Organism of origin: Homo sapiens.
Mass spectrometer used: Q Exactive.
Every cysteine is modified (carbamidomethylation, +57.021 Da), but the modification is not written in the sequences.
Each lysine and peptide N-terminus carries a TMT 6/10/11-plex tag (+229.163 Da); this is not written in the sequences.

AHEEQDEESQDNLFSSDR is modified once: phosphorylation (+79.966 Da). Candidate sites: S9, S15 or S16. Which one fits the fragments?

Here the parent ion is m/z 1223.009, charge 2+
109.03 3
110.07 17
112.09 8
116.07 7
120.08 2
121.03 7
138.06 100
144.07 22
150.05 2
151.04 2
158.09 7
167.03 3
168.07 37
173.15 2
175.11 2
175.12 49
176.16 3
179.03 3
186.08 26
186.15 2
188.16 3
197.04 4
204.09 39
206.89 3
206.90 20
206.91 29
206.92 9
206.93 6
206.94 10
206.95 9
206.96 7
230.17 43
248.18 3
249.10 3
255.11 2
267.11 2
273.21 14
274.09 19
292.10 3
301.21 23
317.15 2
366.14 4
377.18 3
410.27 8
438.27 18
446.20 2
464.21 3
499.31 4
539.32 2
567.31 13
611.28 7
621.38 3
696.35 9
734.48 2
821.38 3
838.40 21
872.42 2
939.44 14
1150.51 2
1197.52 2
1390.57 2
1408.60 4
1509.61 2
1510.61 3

The modification lies on S9, hence AHEEQDEES(+79.97)QDNLFSSDR. Placement on S9 fits y4 at 464.21, y5 at 611.28 and y7 at 838.40; placement on S15 does not. Compatible with y4 at 464.21, y5 at 611.28 and y7 at 838.40: S9. Not compatible: S16.

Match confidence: 99%
Peak labels:
- 110.07: imm H
- 112.09: imm R-NH3
- 120.08: imm F
- 158.09: y1-NH3
- 175.12: y1
- 230.17: whole tag
- 273.21: a1
- 301.21: b1
- 377.18: y3
- 410.27: a2
- 438.27: b2
- 446.20: y4-H2O
- 464.21: y4
- 539.32: a3
- 567.31: b3
- 611.28: y5
- 696.35: b4
- 821.38: y7-NH3
- 838.40: y7
- 939.44: b6
- 1150.51: y10-H3PO4
- 1197.52: b8
- 1408.60: y12-H3PO4